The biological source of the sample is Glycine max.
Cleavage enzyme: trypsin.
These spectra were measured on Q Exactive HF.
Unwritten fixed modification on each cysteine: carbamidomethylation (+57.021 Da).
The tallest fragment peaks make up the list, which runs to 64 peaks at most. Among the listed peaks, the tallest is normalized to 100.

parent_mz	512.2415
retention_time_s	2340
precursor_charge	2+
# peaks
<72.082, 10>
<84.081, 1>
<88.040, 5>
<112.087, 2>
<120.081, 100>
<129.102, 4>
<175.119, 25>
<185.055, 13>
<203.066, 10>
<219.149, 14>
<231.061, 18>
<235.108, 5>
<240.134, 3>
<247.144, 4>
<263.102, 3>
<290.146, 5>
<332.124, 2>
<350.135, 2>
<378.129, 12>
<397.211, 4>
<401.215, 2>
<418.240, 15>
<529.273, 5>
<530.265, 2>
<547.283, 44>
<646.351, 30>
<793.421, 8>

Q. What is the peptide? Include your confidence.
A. DDFVEKDR (high)

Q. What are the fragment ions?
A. 72.082 [immonium V], 84.081 [immonium K-NH3], 88.040 [a1], 112.087 [immonium R-NH3], 120.081 [immonium F], 175.119 [y1], 203.066 [a2], 219.149 [internal FV-CO], 231.061 [b2], 235.108 [internal DF-CO], 247.144 [internal FV], 263.102 [internal DF], 290.146 [y2], 350.135 [a3], 378.129 [b3], 397.211 [y6²⁺], 401.215 [y3-NH3], 418.240 [y3], 529.273 [y4-H2O], 547.283 [y4], 646.351 [y5], 793.421 [y6]

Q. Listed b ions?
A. b2 and b3.

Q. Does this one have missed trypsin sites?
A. Count: 1. Location: after K6.